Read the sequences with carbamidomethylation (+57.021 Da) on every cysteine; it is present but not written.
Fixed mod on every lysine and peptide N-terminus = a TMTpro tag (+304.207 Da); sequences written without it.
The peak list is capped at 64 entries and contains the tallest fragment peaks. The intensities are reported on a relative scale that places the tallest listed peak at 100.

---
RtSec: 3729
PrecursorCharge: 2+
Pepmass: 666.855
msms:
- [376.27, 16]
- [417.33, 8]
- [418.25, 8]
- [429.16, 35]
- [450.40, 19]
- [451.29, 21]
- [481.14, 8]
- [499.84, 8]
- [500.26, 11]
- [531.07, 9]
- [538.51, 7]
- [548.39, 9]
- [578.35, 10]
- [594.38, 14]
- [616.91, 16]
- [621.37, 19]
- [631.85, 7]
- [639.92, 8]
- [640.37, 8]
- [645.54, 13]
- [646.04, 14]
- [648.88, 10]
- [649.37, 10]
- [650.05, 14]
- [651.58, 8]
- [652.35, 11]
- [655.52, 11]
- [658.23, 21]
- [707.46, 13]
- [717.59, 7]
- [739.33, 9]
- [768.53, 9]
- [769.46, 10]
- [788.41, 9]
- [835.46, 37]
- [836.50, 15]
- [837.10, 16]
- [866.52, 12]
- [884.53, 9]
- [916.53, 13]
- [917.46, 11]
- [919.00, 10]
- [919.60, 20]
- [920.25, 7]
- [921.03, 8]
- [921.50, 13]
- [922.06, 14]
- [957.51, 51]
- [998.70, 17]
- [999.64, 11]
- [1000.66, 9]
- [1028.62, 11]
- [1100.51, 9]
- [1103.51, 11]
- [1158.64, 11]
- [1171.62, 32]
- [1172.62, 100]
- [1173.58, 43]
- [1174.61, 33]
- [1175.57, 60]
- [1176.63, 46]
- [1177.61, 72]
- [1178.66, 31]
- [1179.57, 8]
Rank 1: AAFLQYCR, probability 98%
Share of listed intensity explained: 17%
Protein match: Nuclear pore complex protein Nup133 (NUP133, Q8WUM0)
Location: 524-531
Precursor neutral mass: 1331.695 Da
Peak labels: 957.51 is y7 | 835.46 is b5 | 998.70 is b6 | 376.27 is b1 | 836.50 is b5 isotope | 594.38 is b3 | 707.46 is b4 | 999.64 is b6 isotope | 1158.64 is b7 | 739.33 is y5 | 481.14 is y3-NH3

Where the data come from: This sample is of Homo sapiens origin. Proteolysis was carried out with trypsin. Which instrument and fragmentation? Orbitrap Fusion Lumos and CID. MS2 resolution: low (0.5 m/z tolerance).